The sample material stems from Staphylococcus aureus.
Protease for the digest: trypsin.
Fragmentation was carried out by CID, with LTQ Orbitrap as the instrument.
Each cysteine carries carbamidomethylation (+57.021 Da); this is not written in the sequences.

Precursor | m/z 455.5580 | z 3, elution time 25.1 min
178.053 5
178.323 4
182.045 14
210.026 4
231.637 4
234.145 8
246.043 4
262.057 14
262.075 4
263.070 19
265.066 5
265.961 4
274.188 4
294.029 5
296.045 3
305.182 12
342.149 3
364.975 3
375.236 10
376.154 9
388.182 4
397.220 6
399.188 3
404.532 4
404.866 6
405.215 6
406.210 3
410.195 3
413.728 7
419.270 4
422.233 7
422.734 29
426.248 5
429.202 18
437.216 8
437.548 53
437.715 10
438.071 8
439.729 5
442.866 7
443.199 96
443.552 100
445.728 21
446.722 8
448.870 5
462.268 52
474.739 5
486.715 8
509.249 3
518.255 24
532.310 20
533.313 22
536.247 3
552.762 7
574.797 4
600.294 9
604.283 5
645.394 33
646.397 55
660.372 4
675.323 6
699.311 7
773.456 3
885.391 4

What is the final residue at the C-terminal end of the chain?
That is arginine (R).

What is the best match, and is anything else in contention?
#1 ESLSHYWSTVR | high, 99%

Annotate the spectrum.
[(443.20, "b7-H2O++"), (462.27, "y4"), (518.26, "y8++"), (375.24, "y3"), (486.72, "b8-H2O++"), (699.31, "b6-H2O"), (474.74, "y7++"), (231.64, "y4++"), (274.19, "y2"), (885.39, "b7-H2O"), (574.80, "y9++"), (509.25, "y8-H2O++"), (406.21, "y6++"), (536.25, "b5-H2O"), (399.19, "b4-H2O")]

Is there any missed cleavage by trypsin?
No missed cleavages.

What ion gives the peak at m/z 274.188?
m/z: 274.188 | Ion: y2 | Description: the last 2 residues (VR), charge 1+